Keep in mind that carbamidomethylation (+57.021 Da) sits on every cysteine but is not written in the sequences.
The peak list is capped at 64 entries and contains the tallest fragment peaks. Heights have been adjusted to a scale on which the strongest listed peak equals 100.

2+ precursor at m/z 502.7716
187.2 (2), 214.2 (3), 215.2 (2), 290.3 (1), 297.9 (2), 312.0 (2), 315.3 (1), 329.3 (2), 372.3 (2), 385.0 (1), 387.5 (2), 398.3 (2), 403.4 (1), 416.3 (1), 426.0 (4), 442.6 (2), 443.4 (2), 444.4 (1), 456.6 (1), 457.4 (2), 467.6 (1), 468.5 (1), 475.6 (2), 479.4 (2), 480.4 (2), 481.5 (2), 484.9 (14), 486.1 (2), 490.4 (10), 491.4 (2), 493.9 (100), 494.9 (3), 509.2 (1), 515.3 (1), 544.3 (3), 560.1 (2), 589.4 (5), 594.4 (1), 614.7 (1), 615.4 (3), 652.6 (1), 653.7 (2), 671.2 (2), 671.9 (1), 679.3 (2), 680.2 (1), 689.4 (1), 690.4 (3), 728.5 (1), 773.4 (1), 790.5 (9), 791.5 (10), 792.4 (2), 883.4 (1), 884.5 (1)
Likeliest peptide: VNTTVSLDR
Confidence: 0.99
Modified residues: none; Elemental formula: C41H73N13O16; Theoretical neutral mass: 1003.5298 Da; Observed mass: 1003.529 Da; Order not fixed by the main ion series: V1-N2, S6-R9
What each peak is: 490.4 [y4], 589.4 [y5], 690.4 [y6], 791.5 [y7], 214.2 [b2], 493.9 [p-H2O++], 491.4 [y4 isotope], 792.4 [y7 isotope]

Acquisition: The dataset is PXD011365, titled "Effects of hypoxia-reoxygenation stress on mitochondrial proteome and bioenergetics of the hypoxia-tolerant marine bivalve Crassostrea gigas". The sample was taken from Magallana gigas. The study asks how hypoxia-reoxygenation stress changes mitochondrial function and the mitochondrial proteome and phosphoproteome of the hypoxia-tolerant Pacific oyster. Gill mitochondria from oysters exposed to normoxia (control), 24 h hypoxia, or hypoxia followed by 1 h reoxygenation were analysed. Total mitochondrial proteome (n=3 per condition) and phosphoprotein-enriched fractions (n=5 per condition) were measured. Protein cleavage by trypsin. Expect fragment mass errors of up to 0.5 m/z.